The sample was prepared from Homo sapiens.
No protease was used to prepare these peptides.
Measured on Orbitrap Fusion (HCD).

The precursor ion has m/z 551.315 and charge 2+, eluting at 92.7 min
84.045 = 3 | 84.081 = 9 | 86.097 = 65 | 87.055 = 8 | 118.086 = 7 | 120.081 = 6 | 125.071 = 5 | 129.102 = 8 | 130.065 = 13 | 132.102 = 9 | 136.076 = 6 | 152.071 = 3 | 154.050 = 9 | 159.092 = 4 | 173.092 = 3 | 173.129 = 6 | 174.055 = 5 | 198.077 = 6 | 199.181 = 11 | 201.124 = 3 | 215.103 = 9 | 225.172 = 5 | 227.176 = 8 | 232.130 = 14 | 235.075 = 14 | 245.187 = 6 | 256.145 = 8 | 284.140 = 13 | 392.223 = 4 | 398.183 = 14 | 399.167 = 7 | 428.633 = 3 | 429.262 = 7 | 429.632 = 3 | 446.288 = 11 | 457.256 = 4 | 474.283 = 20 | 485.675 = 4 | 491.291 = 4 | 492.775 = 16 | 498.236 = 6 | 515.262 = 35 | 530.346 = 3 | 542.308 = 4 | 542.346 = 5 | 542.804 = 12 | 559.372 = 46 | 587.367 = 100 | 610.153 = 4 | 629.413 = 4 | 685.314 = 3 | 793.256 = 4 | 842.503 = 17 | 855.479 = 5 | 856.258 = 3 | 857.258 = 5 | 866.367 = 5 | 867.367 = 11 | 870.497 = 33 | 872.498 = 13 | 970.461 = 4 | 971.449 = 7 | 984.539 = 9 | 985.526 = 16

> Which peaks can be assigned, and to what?
y1 +V: 118.086
y2 +N: 232.130
y4 +PW: 515.262
b4: 474.283
b5 +I: 587.367
b7 +PW: 870.497
b8 +N: 984.539
b8^2: 492.775
y2-17: 215.103
y4-17: 498.236
b4-17: 457.256
a4: 446.288
a5: 559.372
a7: 842.503
precursor-18^2: 542.308
precursor-17^2: 542.804
internal-PW-28: 256.145
internal-PW: 284.140
internal-PWN: 398.183
immonium L/I: 86.097
immonium N: 87.055
immonium F: 120.081
immonium W: 159.092

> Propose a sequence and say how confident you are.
{"RIGFIPWNV": "secure"}

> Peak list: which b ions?
b4, b5, b7 and b8.